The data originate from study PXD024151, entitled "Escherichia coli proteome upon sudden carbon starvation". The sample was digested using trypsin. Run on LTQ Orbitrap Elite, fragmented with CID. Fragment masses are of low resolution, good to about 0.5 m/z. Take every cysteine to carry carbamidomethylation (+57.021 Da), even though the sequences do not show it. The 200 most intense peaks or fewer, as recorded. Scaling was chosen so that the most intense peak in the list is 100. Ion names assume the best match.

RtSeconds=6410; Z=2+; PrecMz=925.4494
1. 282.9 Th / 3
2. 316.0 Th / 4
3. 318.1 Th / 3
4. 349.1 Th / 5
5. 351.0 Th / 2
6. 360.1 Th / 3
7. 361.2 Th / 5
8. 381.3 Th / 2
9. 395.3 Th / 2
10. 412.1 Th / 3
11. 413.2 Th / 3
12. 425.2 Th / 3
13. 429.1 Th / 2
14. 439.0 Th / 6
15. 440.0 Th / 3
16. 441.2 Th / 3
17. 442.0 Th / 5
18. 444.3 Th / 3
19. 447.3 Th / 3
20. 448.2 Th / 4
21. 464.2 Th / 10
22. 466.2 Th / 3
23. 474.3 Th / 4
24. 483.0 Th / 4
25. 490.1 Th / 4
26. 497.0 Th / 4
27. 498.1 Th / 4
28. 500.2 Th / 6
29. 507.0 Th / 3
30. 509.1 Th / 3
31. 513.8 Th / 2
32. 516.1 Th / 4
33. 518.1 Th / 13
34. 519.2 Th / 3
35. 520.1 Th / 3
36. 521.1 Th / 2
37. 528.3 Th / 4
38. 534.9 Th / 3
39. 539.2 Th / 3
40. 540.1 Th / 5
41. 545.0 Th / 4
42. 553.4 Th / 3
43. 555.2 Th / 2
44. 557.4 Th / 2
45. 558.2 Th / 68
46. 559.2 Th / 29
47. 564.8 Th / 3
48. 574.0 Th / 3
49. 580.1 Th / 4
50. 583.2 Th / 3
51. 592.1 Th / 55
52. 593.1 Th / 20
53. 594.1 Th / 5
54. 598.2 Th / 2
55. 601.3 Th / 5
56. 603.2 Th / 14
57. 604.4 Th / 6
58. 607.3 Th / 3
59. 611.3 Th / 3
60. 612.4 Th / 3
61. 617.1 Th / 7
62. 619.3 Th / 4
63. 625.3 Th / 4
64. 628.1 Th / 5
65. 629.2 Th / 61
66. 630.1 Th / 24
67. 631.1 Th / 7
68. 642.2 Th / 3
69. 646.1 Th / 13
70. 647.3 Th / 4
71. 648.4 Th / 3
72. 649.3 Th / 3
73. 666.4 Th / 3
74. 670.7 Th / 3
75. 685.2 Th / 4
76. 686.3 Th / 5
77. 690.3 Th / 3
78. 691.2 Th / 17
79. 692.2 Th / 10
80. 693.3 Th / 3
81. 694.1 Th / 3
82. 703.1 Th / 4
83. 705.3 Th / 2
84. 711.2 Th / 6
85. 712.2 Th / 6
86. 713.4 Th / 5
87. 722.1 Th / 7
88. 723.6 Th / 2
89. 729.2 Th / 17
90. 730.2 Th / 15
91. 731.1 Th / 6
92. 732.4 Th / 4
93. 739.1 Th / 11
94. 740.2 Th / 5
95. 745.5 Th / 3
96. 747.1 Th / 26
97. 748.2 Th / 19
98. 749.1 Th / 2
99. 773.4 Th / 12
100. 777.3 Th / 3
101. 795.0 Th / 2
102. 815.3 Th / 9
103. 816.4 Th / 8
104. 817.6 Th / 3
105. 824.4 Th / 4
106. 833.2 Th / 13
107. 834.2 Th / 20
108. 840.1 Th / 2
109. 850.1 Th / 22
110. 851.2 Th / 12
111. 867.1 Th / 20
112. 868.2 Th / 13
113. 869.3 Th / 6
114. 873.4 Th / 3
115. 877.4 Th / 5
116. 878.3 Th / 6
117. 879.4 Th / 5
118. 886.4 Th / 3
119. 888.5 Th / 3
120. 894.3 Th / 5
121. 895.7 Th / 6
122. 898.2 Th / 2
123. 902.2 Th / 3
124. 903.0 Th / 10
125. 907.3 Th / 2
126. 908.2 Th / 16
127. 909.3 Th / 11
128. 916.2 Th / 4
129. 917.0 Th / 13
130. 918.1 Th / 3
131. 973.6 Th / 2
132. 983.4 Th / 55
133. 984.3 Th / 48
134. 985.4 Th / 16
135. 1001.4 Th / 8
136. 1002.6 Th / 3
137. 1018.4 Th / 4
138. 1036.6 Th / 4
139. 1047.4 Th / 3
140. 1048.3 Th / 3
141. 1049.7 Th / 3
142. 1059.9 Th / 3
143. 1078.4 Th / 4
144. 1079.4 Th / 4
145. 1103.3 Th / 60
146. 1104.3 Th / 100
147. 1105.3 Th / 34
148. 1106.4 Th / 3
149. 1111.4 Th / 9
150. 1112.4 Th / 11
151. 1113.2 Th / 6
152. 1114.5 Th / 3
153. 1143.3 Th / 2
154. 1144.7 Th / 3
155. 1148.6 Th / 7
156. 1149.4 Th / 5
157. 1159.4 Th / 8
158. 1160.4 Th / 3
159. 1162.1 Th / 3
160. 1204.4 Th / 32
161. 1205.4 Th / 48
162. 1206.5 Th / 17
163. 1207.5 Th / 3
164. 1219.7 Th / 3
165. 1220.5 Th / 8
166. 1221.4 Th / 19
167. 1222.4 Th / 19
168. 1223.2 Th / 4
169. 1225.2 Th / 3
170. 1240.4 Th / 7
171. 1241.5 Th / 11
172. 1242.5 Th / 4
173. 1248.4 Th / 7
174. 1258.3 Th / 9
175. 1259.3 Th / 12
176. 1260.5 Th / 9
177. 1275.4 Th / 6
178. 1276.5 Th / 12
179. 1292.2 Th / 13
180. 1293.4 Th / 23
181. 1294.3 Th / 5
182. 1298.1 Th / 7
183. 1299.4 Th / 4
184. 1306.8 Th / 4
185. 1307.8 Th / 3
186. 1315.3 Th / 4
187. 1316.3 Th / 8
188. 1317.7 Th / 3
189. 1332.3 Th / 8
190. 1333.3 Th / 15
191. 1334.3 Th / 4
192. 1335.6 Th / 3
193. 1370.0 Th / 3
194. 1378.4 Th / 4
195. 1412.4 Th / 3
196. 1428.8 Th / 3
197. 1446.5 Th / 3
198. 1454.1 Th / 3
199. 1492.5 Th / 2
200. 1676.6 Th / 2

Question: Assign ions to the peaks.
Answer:
* 558.2 = y5
* 629.2 = y6 +A
* 815.3 = y7 +W
* 886.4 = y8 +A
* 983.4 = y9 +P
* 1111.4 = y10 +Q
* 439.0 = b3 +FYQ
* 739.1 = b5 +NW
* 867.1 = b6 +Q
* 1221.4 = b9 +PAW
* 1446.5 = b12 +APG
* 540.1 = y5-H2O
* 722.1 = b5-NH3
* 850.1 = b6-NH3
* 1204.4 = b9-NH3
* 1275.4 = b10-NH3
* 559.2 = y5 iso1
* 630.1 = y6 iso1
* 740.2 = b5 iso1
* 851.2 = b6-NH3 iso1
* 868.2 = b6 iso1

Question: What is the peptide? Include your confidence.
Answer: FYQNWQPAWAPGTQR - near certain, 99%